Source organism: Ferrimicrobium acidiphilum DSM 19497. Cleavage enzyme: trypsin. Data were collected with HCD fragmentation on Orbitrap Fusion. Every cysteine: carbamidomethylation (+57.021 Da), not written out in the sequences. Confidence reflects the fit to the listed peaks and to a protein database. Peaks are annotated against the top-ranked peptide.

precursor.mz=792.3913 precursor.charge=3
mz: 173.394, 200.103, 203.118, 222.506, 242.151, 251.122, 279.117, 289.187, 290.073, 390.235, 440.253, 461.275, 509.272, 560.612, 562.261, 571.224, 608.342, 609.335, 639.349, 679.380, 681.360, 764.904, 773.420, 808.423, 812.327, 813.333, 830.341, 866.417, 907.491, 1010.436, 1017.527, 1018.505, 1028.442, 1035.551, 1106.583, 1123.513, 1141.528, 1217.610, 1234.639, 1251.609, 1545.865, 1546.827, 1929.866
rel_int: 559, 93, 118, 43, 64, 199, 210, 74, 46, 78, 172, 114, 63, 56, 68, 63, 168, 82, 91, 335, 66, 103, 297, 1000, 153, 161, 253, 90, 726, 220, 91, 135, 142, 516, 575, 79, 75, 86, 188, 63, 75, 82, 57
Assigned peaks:
289.187	y_3 +AAK
390.235	y_4 +T
461.275	y_5 +A
608.342	y_6 +F
679.380	y_7 +A
808.423	y_8 +E
907.491	y_9 +V
1035.551	y_10 +Q
1106.583	y_11 +A
1234.639	y_12 +Q
773.420	y_15^2 +PTL
279.117	b_2 +FM
571.224	b_4 +YQ[Deamidated]
830.341	b_7 +TGT
1028.442	b_9 +PT
1141.528	b_10 +L
509.272	y_10-18^2
1217.610	y_12-17
764.904	y_15-17^2
812.327	b_7-18
1010.436	b_9-18
1123.513	b_10-18
251.122	a_2
200.103	int. QA
242.151	int. LQ
440.253	int. PTLQ
639.349	int. PTLQAQ
813.333	b_7-18 iso1
Proposed sequence: FMYQ[Deamidated]TGTPTLQAQVEAFATAAK (prob. 0.95)
Modifications: deamidation on Q4; Calculated monoisotopic mass: 2374.1515 Da; Precursor error: +0.2 ppm; Share of listed intensity explained: 79%; Residues whose order the peaks leave open: F1-M2, Y3-Q4, T5-T7, P8-T9, A20-K22